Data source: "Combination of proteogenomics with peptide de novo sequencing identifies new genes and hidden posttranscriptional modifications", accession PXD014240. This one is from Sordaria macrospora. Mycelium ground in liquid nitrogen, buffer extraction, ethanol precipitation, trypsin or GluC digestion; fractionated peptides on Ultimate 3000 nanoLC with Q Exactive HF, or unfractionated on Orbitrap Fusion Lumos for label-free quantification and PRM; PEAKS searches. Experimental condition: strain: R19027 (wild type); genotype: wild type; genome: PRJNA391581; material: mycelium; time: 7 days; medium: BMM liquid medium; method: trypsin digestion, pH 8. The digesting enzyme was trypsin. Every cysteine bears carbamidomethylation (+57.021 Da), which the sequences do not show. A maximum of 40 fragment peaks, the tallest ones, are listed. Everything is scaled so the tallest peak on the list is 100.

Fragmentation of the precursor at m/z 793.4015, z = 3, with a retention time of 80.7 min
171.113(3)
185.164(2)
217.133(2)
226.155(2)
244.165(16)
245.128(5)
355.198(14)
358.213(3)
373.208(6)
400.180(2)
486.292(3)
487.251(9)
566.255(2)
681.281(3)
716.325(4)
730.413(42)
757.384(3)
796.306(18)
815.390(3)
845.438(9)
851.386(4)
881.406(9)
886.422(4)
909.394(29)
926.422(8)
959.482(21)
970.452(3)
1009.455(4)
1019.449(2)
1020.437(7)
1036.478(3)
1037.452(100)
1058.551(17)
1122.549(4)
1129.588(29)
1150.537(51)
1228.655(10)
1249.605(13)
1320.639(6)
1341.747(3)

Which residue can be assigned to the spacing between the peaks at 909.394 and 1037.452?
The difference is 128.058, which corresponds to glutamine (Q), residue mass 128.059.

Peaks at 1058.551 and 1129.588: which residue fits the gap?
Delta = 71.037; match: alanine (A) (residue mass 71.037).

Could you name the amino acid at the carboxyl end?
Lysine (K)

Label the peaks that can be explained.
- 244.165: y2 +PK
- 373.208: y3 +E
- 486.292: y4 +I
- 730.413: y6 +PF
- 845.438: y7 +D
- 959.482: y8 +N
- 1058.551: y9 +V
- 1129.588: y10 +A
- 1228.655: y11 +V
- 1341.747: y12 +I
- 566.255: b5
- 681.281: b6 +D
- 796.306: b7 +D
- 909.394: b8 +I
- 1037.452: b9 +Q
- 1150.537: b10 +I
- 1249.605: b11 +V
- 1320.639: b12 +A
- 226.155: y2-18
- 355.198: y3-18
- 1019.449: b9-18
- 1009.455: a9
- 171.113: internal VA
- 217.133: internal PF-28
- 245.128: internal PF
- 358.213: internal PFI
- 400.180: internal AVND
- 487.251: internal PFIE

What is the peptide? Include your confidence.
N[Deamidated]AIEHDDIQIVAVNDPFIEPK (probable)

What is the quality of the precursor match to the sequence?
The calculated value is m/z 793.4007, and the resulting error is +1.1 ppm.

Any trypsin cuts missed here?
There are none.

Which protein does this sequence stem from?
Glyceraldehyde-3-phosphate dehydrogenase (GPD, Q8WZN0), residues 20 to 40.

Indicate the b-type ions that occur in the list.
b5, b6, b7, b8, b9, b10, b11 and b12.